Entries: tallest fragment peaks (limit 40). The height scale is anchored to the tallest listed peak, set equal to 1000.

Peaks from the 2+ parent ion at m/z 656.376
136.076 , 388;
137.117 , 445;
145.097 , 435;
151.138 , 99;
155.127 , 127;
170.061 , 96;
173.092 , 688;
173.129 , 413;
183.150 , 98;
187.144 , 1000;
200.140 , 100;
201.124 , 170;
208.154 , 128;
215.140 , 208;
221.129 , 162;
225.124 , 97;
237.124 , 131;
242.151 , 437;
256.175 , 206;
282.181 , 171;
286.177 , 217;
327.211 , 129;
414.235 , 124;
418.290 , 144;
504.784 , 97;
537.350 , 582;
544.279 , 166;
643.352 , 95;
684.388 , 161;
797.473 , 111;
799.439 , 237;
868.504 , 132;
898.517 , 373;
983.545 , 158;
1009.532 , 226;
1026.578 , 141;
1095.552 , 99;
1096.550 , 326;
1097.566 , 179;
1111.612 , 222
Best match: TALQVFDPLAK(+8.01)T
How sure: confident
Other candidates: none
Calculated monoisotopic mass: 1310.7326 Da
Intensity explained: 41%
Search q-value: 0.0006
Precursor neutral mass: 1310.737 Da
Residues the ladder does not order: T1-A2, F6-D7, P8-L9, K11-T12
Fragment ions:
136.076 , 388 (?);
137.117 , 445 (?);
145.097 , 435 (a2+);
151.138 , 99 (?);
155.127 , 127 (?);
170.061 , 96 (?);
173.092 , 688 (b2+);
173.129 , 413 (?);
183.150 , 98 (?);
187.144 , 1000 (?);
200.140 , 100 (?);
201.124 , 170 (?);
208.154 , 128 (?);
215.140 , 208 (?);
221.129 , 162 (?);
225.124 , 97 (?);
237.124 , 131 (?);
242.151 , 437 (?);
256.175 , 206 (y2+);
282.181 , 171 (int(PLA));
286.177 , 217 (b3+);
327.211 , 129 (y3+);
414.235 , 124 (b4+);
418.290 , 144 (int(PLAK(+8.01)));
504.784 , 97 (y9-H2O++);
537.350 , 582 (y5+);
544.279 , 166 (?);
643.352 , 95 (b6-NH3+);
684.388 , 161 (?);
797.473 , 111 (?);
799.439 , 237 (y7+);
868.504 , 132 (?);
898.517 , 373 (y8+);
983.545 , 158 (?);
1009.532 , 226 (y9-NH3+);
1026.578 , 141 (y9+);
1095.552 , 99 (?);
1096.550 , 326 (?);
1097.566 , 179 (?);
1111.612 , 222 (?)

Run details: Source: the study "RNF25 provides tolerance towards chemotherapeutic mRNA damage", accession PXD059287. This sample is of Homo sapiens origin. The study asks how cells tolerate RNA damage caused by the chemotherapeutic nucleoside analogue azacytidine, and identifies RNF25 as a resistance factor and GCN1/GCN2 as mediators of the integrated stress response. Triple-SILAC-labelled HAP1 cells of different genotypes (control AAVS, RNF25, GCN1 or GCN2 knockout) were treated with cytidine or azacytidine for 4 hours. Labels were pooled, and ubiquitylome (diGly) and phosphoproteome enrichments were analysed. Experimental condition: strain: HAP1; material: cells; dose: 5 µM; time: 4 hours; extract: diGly (ubiquitin remnant) peptide enrichment. For digestion, trypsin was used. Instrument: Q Exactive Plus; fragmentation: HCD.